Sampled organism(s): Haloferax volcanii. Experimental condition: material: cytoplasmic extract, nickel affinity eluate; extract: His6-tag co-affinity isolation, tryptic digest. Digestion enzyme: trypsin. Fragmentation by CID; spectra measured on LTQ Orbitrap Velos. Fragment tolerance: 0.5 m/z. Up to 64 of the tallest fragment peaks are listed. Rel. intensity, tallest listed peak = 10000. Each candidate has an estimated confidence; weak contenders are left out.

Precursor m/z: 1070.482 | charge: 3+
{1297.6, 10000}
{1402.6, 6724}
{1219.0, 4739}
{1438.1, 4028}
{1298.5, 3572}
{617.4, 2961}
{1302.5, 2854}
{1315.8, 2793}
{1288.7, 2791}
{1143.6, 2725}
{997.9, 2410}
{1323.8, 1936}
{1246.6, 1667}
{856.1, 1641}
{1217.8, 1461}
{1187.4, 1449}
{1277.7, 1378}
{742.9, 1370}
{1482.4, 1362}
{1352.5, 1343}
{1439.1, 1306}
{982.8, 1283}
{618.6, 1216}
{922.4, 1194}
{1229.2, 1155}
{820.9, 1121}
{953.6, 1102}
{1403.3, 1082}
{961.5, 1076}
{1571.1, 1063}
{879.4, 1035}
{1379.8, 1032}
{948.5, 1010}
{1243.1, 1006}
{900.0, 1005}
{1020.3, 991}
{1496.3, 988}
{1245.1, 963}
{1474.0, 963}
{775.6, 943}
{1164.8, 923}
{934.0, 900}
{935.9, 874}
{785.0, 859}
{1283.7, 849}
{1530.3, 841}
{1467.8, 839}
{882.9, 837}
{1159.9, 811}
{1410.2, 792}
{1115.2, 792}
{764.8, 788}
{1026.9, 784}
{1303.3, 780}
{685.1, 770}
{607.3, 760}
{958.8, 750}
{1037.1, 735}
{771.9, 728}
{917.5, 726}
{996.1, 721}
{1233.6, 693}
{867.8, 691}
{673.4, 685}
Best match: RTWYPYADDDGLDASPAPTRADGTPIASDD
Reliability: high
Share of listed intensity explained: 44% | Cleavages seen: 15 of 29 | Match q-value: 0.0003
Fragment ions: 607.3: b4+, 617.4: y6+, 775.6: y8+, 785.0: b13++, 867.8: b6+, 879.4: y18++, 935.9: y19++, 961.5: y10+, 1219.0: y12+, 1246.6: b23++, 1283.7: b10+, 1297.6: b24++, 1302.5: y26++, 1315.8: y13+, 1402.6: b26++, 1438.1: b27++, 1571.1: y16+